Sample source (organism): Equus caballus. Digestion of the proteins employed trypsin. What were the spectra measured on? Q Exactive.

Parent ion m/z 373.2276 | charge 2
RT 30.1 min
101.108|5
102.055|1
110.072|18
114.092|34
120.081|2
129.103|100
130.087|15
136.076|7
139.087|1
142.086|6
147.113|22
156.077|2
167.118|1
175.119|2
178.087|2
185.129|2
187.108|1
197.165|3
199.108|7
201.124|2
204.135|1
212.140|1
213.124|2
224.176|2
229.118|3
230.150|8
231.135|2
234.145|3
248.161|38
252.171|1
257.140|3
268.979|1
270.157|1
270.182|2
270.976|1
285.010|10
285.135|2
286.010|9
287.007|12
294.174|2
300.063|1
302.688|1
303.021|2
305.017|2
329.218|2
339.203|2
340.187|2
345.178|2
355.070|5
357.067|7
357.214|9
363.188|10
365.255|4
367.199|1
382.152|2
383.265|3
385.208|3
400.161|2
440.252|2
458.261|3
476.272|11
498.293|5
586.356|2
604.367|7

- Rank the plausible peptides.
  1. GVLLDTK, probability 90%

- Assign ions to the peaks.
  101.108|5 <imm K>
102.055|1 <unknown>
110.072|18 <unknown>
114.092|34 <unknown>
120.081|2 <unknown>
129.103|100 <a2>
130.087|15 <y1-NH3>
136.076|7 <unknown>
139.087|1 <b2-H2O>
142.086|6 <unknown>
147.113|22 <y1>
156.077|2 <unknown>
167.118|1 <unknown>
175.119|2 <unknown>
178.087|2 <unknown>
185.129|2 <unknown>
187.108|1 <unknown>
197.165|3 <unknown>
199.108|7 <unknown>
201.124|2 <internal LD-CO>
204.135|1 <unknown>
212.140|1 <unknown>
213.124|2 <unknown>
224.176|2 <unknown>
229.118|3 <internal LD>
230.150|8 <y2-H2O>
231.135|2 <y2-NH3>
234.145|3 <unknown>
248.161|38 <y2>
252.171|1 <b3-H2O>
257.140|3 <unknown>
268.979|1 <unknown>
270.157|1 <unknown>
270.182|2 <b3>
270.976|1 <unknown>
285.010|10 <unknown>
285.135|2 <unknown>
286.010|9 <unknown>
287.007|12 <unknown>
294.174|2 <unknown>
300.063|1 <unknown>
302.688|1 <unknown>
303.021|2 <unknown>
305.017|2 <unknown>
329.218|2 <unknown>
339.203|2 <unknown>
340.187|2 <unknown>
345.178|2 <y3-H2O>
355.070|5 <unknown>
357.067|7 <unknown>
357.214|9 <unknown>
363.188|10 <y3>
365.255|4 <b4-H2O>
367.199|1 <unknown>
382.152|2 <unknown>
383.265|3 <b4>
385.208|3 <unknown>
400.161|2 <unknown>
440.252|2 <unknown>
458.261|3 <y4-H2O>
476.272|11 <y4>
498.293|5 <b5>
586.356|2 <unknown>
604.367|7 <unknown>

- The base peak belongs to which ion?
  It is a2 at m/z 129.103: the first 2 residues (GV), charge 1+, minus CO.

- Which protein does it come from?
  TNF receptor associated factor 2 (C8G, F6Y0C1), residues 249 to 255 (other genes whose proteins hold it: 1).